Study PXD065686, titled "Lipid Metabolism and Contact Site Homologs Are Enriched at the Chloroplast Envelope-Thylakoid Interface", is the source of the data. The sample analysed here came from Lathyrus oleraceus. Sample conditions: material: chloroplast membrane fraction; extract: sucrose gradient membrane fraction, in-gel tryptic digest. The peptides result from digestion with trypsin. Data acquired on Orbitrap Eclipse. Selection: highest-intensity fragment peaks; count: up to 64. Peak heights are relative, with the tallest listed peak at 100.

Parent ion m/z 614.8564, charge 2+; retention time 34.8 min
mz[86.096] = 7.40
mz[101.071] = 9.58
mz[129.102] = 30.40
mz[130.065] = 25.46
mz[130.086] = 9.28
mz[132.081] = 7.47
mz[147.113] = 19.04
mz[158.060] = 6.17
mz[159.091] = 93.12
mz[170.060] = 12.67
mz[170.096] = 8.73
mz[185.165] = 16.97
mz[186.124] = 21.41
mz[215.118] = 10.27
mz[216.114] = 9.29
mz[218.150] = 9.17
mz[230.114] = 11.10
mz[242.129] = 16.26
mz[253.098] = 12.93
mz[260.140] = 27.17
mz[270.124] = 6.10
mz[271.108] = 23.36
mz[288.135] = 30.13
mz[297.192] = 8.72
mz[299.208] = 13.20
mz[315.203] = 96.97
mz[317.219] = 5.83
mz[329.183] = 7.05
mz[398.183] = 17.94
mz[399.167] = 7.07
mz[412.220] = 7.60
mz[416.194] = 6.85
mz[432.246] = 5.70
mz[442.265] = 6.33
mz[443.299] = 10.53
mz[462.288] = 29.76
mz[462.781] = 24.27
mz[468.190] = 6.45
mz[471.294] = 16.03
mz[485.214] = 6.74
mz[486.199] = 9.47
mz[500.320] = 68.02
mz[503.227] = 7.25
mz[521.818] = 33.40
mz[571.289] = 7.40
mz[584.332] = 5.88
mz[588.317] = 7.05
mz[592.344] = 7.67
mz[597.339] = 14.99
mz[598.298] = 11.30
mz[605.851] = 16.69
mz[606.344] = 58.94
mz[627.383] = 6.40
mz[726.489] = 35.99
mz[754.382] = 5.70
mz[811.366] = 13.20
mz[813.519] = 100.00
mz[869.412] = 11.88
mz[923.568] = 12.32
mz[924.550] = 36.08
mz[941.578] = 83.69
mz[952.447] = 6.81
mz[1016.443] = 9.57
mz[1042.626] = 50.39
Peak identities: y1 +K at 147.113, y2 +A at 218.150, y3 +P at 315.203, y4 +K at 443.299, y5 +G at 500.320, y7 +LL at 726.489, y8 +S at 813.519, y9 +Q at 941.578, y9++ at 471.294, y10 +T at 1042.626, y10++ at 521.818, b2 +WT at 288.135, b3 +Q at 416.194, b4 +S at 503.227, y1-H2O at 129.102, y1-NH3 at 130.086, y3-H2O at 297.192, y9-H2O at 923.568, y9-NH3 at 924.550, y9-H2O++ at 462.288, y9-NH3++ at 462.781, b2-H2O at 270.124, b3-H2O at 398.183, b3-NH3 at 399.167, b4-H2O at 485.214, b4-NH3 at 486.199, b5-H2O at 598.298, a2 at 260.140, prec-H2O++ at 605.851, prec-NH3++ at 606.344, int(GK) at 186.124, int(TQ) at 230.114, int(LGK) at 299.208, int(QSL) at 329.183, int(QSLL) at 442.265, L/I immonium at 86.096, Q immonium at 101.071, W immonium at 159.091
First choice: WTQSLLGKPAK [very high]
Elemental formula: C57H93N15O15; Calculated mass: 1227.6976 Da; Mass error: +0.6 ppm; Cleavages seen: 9 of 10; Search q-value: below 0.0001; Source protein: Uncharacterized protein (KIW84_053031, A0A9D5AG35); Residues: 116-126; Measured neutral mass: 1227.698 Da; Order not shown by the fragments: none